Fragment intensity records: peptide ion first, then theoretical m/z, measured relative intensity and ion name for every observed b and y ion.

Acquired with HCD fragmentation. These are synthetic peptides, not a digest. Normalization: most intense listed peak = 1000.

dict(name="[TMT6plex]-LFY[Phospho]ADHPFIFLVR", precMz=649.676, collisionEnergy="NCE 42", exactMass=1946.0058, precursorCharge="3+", mz_array=[891.545, 919.416, 175.119, 794.492, 647.424, 343.254, 534.340, 490.323, 528.741, 733.352, 804.389, 387.271, 650.802, 1056.475, 274.187, 707.344, 577.268], intensity_array=[1000, 970, 630, 600, 540, 490, 470, 460, 330, 320, 240, 120, 100, 90, 70, 70, 50], ann=["y7", "b5", "y1", "y6", "y5", "b1", "y4", "b2", "b6^2+", "b3", "b4", "y3", "b8^2+", "b6", "y2", "b9^2+", "b7^2+"])

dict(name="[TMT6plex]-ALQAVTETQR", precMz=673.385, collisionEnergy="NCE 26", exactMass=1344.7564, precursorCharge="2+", mz_array=[175.119, 404.225, 712.456, 301.207, 942.546, 1045.564, 414.291, 932.480, 804.421, 542.350, 613.387, 1171.652, 813.503, 634.315, 1043.593, 733.384, 303.178, 533.268], intensity_array=[1000, 950, 950, 900, 890, 850, 790, 770, 710, 690, 480, 410, 370, 360, 310, 290, 80, 80], ann=["y1", "y3", "b5", "b1", "b7", "y9", "b2", "y8", "y7", "b3", "b4", "b9", "b6", "y5", "b8", "y6", "y2", "y4"])

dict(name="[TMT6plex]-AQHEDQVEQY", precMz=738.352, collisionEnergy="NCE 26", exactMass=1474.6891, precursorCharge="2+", mz_array=[647.815, 583.786, 1166.564, 519.264, 469.730, 1037.521, 938.453, 810.394, 310.140, 695.367, 566.325, 182.081, 405.701, 429.266, 439.182], intensity_array=[1000, 920, 580, 550, 460, 450, 280, 170, 150, 100, 70, 60, 60, 60, 60], ann=["b9^2+", "b8^2+", "b8", "b7^2+", "b6^2+", "b7", "b6", "b5", "y2", "b4", "b3", "y1", "b5^2+", "b2", "y3"])

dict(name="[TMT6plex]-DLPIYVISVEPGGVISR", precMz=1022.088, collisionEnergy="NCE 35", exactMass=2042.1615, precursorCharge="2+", mz_array=[345.197, 458.281, 685.399, 1585.895, 668.418, 831.481, 1113.626, 1000.542, 930.550, 1212.695, 555.334, 1375.758, 1043.634, 814.442, 1358.777, 175.119, 1698.979, 913.510, 1130.666, 1488.842, 262.151, 375.235, 531.325, 588.346, 1229.734], intensity_array=[1000, 780, 660, 400, 280, 270, 260, 250, 230, 180, 170, 160, 120, 100, 100, 90, 80, 60, 60, 50, 30, 20, 20, 10, 10], ann=["b1", "b2", "y7", "y15", "b4", "b5", "y11", "y10", "b6", "y12", "b3", "y13", "b7", "y8", "b10", "y1", "y16", "y9", "b8", "y14", "y2", "y3", "y5", "y6", "b9"])

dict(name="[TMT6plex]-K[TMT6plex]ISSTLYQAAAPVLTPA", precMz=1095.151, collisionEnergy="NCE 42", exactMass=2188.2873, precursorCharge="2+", mz_array=[690.419, 187.108, 725.937, 587.428, 1088.708, 975.624, 1251.771, 700.512, 1379.830, 874.576, 761.456, 787.544, 288.155, 1450.867, 1521.904, 668.398, 796.974], intensity_array=[1000, 490, 430, 390, 250, 240, 180, 150, 120, 110, 100, 90, 70, 60, 30, 20, 10], ann=["b8^2+", "y2", "b9^2+", "b1", "b6", "b5", "b7", "b2", "b8", "b4", "b10^2+", "b3", "y3", "b9", "b10", "y7", "b11^2+"])

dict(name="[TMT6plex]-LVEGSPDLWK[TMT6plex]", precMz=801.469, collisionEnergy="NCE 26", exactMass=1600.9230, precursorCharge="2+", mz_array=[675.439, 927.498, 571.365, 715.419, 887.519, 376.276, 1031.572, 1160.615, 343.254, 1259.683, 442.323, 1226.662, 562.355], intensity_array=[1000, 1000, 670, 570, 530, 490, 450, 440, 420, 340, 320, 170, 150], ann=["y3", "b7", "b3", "b5", "y5", "y1", "y7", "y8", "b1", "y9", "b2", "b9", "y2"])

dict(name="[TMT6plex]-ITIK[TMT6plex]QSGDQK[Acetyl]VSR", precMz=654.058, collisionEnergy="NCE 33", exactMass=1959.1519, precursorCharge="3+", mz_array=[651.395, 659.383, 343.254, 809.460, 175.119, 457.826, 521.855, 800.477, 565.371, 715.424, 893.527, 702.394, 850.011, 444.302, 262.151, 918.464, 557.386, 593.882, 758.936, 831.432, 361.219, 531.325, 1046.522, 774.410], intensity_array=[1000, 500, 310, 290, 250, 210, 210, 210, 140, 130, 120, 110, 110, 100, 70, 60, 50, 50, 50, 50, 40, 30, 30, 10], ann=["b8^2+", "y5", "b1", "y12^2+", "y1", "b4^2+", "b5^2+", "b10^2+", "b6^2+", "b9^2+", "b12^2+", "y10^2+", "b11^2+", "b2", "y2", "y8", "b3", "b7^2+", "y11^2+", "y7", "y3", "y4", "y9", "y6"])

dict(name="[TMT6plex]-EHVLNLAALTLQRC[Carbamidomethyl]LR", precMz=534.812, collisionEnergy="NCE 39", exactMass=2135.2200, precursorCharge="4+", mz_array=[496.272, 601.345, 714.909, 595.340, 565.827, 411.737, 248.639, 657.887, 298.174, 359.213, 468.279, 771.451, 175.119, 354.716, 530.308, 473.766, 708.424, 448.234, 822.467, 539.316, 593.345, 288.203, 423.242, 503.798], intensity_array=[1000, 500, 430, 280, 270, 260, 220, 220, 190, 180, 170, 170, 110, 90, 70, 50, 40, 30, 30, 20, 20, 10, 10, 10], ann=["b2", "y10^2+", "y12^2+", "b3", "y9^2+", "b5^2+", "b2^2+", "y11^2+", "b3^2+", "b1", "b6^2+", "y13^2+", "y1", "b4^2+", "y8^2+", "y7^2+", "b4", "y3", "b5", "b8^2+", "y15^3+", "y2", "y6^2+", "b7^2+"])

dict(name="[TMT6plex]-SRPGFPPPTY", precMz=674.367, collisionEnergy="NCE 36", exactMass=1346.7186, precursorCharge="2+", mz_array=[436.253, 484.779, 477.234, 774.446, 574.287, 533.306, 387.727, 380.182, 583.830, 627.378, 473.303, 871.499, 283.129, 182.081, 317.202, 875.430, 1031.531], intensity_array=[1000, 840, 570, 370, 290, 190, 170, 140, 110, 90, 80, 80, 50, 30, 20, 20, 20], ann=["b6^2+", "b7^2+", "y4", "b5", "y5", "b8^2+", "b5^2+", "y3", "b9^2+", "b4", "b2", "b6", "y2", "y1", "b1", "y8", "y9"])

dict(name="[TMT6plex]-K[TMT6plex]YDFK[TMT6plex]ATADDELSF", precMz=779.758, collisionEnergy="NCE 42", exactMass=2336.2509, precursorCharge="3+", mz_array=[166.086, 433.263, 253.118, 865.518, 922.014, 587.428, 864.500, 685.426, 294.218, 720.945, 750.491, 771.468, 1012.587, 986.535, 375.749, 506.797, 806.987], intensity_array=[1000, 630, 460, 400, 370, 220, 190, 150, 80, 70, 60, 60, 50, 40, 30, 20, 20], ann=["y1", "b3^2+", "y2", "b3", "b10^2+", "b1", "b9^2+", "b5^2+", "b1^2+", "b6^2+", "b2", "b7^2+", "b4", "b11^2+", "b2^2+", "b4^2+", "b8^2+"])

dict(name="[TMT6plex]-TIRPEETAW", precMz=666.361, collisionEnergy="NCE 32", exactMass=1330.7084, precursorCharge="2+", mz_array=[564.317, 528.798, 205.097, 1127.626, 478.274, 413.753, 276.134, 1056.589, 955.541, 1001.505, 600.403, 444.302, 732.320, 888.421, 331.218], intensity_array=[1000, 630, 500, 460, 390, 380, 320, 240, 210, 200, 180, 160, 150, 110, 90], ann=["b8^2+", "b7^2+", "y1", "b8", "b6^2+", "b5^2+", "y2", "b7", "b6", "y8", "b3", "b2", "y6", "y7", "b1"])

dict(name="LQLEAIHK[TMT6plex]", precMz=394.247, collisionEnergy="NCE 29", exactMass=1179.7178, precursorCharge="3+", mz_array=[513.335, 257.171, 376.276, 470.295, 349.232, 242.150, 313.713, 413.753, 626.419, 697.456, 826.498, 534.324], intensity_array=[1000, 700, 640, 480, 260, 200, 200, 200, 150, 140, 90, 60], ann=["y2", "y2^2+", "y1", "y6^2+", "y4^2+", "b2", "y3^2+", "y5^2+", "y3", "y4", "y5", "y7^2+"])